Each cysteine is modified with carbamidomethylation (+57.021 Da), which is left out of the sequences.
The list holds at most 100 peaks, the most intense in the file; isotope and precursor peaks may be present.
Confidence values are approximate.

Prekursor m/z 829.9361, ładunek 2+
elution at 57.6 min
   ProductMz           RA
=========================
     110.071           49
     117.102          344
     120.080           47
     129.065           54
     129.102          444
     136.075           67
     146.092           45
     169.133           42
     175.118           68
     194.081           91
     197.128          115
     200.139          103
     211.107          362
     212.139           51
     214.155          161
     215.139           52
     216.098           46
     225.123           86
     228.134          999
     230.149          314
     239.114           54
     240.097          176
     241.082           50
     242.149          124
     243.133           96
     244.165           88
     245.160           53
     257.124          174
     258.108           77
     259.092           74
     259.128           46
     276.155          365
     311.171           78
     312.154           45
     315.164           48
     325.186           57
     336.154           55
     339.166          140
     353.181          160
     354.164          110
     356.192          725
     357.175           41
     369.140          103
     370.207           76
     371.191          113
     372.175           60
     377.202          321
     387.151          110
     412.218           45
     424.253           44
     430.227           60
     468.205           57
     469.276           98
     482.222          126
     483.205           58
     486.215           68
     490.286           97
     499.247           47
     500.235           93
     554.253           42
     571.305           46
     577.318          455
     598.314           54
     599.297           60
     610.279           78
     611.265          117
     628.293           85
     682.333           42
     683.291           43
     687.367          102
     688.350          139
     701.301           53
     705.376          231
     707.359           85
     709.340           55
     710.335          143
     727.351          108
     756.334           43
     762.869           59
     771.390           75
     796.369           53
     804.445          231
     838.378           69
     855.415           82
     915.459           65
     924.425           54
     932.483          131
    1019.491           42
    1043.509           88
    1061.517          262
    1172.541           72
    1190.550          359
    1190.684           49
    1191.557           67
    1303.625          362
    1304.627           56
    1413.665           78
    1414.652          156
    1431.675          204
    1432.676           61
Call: VQQLEEQVQSLTKE - almost certain
Modified residues: none; Molecular formula: C70H119N19O27; Monoisotopic mass: 1657.8523 Da; Matched intensity: 60%; Backbone bonds with an ion: 10 of 13; Source protein: EMILIN-1 (EMILIN1, Q9Y6C2); Species: Homo sapiens; Observed mass: 1657.858 Da; Stretches of unproven order: V1-Q2, E6-Q7, K13-E14
Assigned peaks: 276.155 -> y2; 377.202 -> y3; 490.286 -> y4; 577.318 -> y5; 705.376 -> y6; 804.445 -> y7; 228.134 -> b2; 356.192 -> b3; 469.276 -> b4; 598.314 -> b5; 855.415 -> b7; 259.128 -> y2-NH3; 687.367 -> y6-H2O; 688.350 -> y6-NH3; 707.359 -> y12-H2O 2+; 771.390 -> y13-H2O 2+; 211.107 -> b2-NH3; 339.166 -> b3-NH3; 710.335 -> b6-NH3; 200.139 -> a2; 197.128 -> LT-H2O internal; 212.139 -> TK-H2O internal; 214.155 -> QL-CO internal; 215.139 -> LT internal; 216.098 -> QS internal; 225.123 -> LE-H2O internal; 230.149 -> TK internal; 240.097 -> EQ-H2O internal; 241.082 -> EE-H2O internal; 242.149 -> QL internal; 243.133 -> LE internal; 257.124 -> QQ internal; 258.108 -> EQ internal; 259.092 -> EE internal; 315.164 -> VQS internal; 353.181 -> QLE-H2O internal; 354.164 -> LEE-H2O internal; 357.175 -> EQV internal; 369.140 -> EEQ-H2O internal; 370.207 -> QQL internal; 371.191 -> QLE internal; 372.175 -> LEE internal; 387.151 -> EEQ internal; 430.227 -> QSLT internal; 486.215 -> EEQV internal; 499.247 -> QQLE internal; 500.235 -> QLEE internal

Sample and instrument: Sample from Homo sapiens. Experimental condition: clinical group: histologically normal; time: adult; material: ovary; extract: basic reversed-phase peptide fractionation; method: basic reversed-phase fractionation, LTQ Orbitrap Elite; fraction: 06. Precursor fragmentation: HCD.